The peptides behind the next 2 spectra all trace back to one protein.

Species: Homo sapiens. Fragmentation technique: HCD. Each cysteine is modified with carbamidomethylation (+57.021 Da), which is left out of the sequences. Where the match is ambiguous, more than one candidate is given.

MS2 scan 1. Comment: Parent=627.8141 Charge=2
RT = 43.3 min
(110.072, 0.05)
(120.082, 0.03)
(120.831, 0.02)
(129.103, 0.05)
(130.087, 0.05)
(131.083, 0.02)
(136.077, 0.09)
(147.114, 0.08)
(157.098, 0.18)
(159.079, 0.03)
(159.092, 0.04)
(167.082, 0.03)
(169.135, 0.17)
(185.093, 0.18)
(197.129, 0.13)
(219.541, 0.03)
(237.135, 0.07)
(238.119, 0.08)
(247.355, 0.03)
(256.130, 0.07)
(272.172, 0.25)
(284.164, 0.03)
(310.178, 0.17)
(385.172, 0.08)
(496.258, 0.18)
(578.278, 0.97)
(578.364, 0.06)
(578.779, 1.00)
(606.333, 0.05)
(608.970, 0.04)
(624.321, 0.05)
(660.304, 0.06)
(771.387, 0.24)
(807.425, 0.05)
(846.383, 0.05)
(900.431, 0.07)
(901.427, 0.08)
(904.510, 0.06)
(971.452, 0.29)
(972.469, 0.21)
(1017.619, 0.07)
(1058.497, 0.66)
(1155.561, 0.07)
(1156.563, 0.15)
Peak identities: 147.114 y1 +K; 310.178 y2 +Y; 496.258 y3 +W; 624.321 y4 +Q; 771.387 y5 +F; 900.431 y6 +E; 971.452 y7 +A; 1058.497 y8 +S; 1155.561 y9 +P; 578.278 y9++; 197.129 b2 +VP; 284.164 b3 +S; 129.103 y1-H2O; 130.087 y1-NH3; 169.135 a2; 131.083 int. SA-CO; 157.098 int. PS-CO; 159.079 int. SA; 167.082 int. PS-H2O; 185.093 int. PS; 238.119 int. PSA-H2O; 256.130 int. PSA; 385.172 int. PSAE; 660.304 int. PSAEFQ; 120.082 F immonium; 136.077 Y immonium; 159.092 W immonium; 578.779 y9++ iso1
Sequence: VPSAEFQWYK 99%

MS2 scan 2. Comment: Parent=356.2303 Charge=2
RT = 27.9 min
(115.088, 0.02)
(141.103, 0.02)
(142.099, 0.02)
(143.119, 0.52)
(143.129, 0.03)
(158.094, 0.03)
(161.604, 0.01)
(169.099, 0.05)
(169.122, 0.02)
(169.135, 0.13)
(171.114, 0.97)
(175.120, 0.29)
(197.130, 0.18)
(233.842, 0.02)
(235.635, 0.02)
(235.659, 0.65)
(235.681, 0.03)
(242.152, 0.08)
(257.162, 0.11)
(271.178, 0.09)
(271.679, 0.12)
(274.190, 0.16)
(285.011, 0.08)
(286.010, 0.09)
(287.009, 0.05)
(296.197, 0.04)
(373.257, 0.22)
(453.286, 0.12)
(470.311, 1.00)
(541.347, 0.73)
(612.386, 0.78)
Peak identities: 175.120 y1 +R; 274.190 y2 +V; 373.257 y3 +V; 470.311 y4 +P; 235.659 y4++; 541.347 y5 +A; 271.178 y5++; 612.386 y6 +A; 171.114 b2 +VA; 242.152 b3 +A; 158.094 y1-NH3; 257.162 y2-NH3; 453.286 y4-NH3; 143.119 a2; 141.103 int. AP-CO; 169.099 int. AP; 169.135 int. PV-CO; 197.130 int. PV; 296.197 int. PVV
Sequence: VAAPVVR 99%

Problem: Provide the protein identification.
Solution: Neurotrimin (NTM, Q9P121).

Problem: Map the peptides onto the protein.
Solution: VAAPVVR (207-213), VPSAEFQWYK (248-257).

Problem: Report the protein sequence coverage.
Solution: The peptides include 17 of the 344 residues of the protein (5%).